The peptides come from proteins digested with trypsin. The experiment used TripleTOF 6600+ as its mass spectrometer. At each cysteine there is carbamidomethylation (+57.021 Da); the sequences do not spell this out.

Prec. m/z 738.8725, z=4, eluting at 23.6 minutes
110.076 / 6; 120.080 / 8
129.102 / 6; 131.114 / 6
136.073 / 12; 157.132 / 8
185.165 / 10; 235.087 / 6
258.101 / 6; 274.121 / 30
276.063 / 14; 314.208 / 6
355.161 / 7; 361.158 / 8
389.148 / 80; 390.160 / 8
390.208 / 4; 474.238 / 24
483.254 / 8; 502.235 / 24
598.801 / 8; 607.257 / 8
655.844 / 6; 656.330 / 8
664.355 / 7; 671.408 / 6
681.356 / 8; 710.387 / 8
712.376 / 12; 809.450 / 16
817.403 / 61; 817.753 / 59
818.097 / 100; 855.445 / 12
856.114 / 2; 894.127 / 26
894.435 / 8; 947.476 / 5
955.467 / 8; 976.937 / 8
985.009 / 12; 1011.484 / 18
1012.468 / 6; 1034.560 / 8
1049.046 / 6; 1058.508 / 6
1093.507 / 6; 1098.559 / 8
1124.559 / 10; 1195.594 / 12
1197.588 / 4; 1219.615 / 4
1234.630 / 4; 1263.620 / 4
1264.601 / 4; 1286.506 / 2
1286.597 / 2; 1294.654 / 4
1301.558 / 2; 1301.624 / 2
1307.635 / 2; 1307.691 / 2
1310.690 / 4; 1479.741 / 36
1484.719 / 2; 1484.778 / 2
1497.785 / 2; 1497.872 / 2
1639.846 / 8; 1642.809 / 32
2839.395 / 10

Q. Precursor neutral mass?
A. Using (m/z − 1.00728) × 4, the mass is 2951.461 Da.

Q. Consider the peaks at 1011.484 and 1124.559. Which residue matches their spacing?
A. Observed difference: 113.075. Matching residue: leucine or isoleucine (L/I). Residue mass: 113.084.

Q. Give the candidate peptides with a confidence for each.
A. ICDIPQEKLNVYGGAVALGHPLGCSGAR
Assignment confidence: 0.99

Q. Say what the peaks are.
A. {"136.073": "imm(Y)", "274.121": "b2", "276.063": "internal-CD", "355.161": "internal-PQE", "361.158": "a3", "389.148": "b3", "390.208": "y4", "474.238": "a4", "483.254": "internal-PQEK", "502.235": "b4", "607.257": "y6", "655.844": "b11^2", "817.403": "y8", "817.753": "y24^3", "855.445": "y25^3", "985.009": "y20^2", "1011.484": "y10", "1049.046": "y21^2", "1124.559": "y11", "1195.594": "y12", "1294.654": "y13", "1310.690": "b11", "1479.741": "y16", "1642.809": "y17", "2839.395": "y27"}

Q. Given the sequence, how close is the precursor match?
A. By calculation the m/z is 738.8759, which means an error of -4.6 ppm.